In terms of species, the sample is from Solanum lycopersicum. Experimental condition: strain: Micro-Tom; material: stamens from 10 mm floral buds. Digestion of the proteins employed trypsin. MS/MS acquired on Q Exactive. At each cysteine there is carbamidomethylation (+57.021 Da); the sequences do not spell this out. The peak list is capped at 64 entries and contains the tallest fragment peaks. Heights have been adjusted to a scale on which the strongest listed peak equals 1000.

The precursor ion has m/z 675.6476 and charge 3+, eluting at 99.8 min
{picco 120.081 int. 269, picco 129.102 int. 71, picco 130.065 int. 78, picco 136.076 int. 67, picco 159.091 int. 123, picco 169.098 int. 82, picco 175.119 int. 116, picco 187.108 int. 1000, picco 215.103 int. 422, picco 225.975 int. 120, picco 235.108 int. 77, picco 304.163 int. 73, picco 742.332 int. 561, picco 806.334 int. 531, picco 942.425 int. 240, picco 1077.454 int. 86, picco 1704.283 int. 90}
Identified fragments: imm F = 120.08 | imm W = 159.09 | y1 = 175.12 | a2 = 187.11 | b2 = 215.10 | internal-SF = 235.11 | y2 = 304.16 | y6-CH4SO = 742.33 | y6 = 806.33 | y9 = 1077.45
First choice: DVVSFLTWAAEPEM[Oxidation]EER (confidence 90%)
Modifications: oxidation on M14
Theoretical neutral mass: 2023.9197 Da
Mass error: +0.6 ppm
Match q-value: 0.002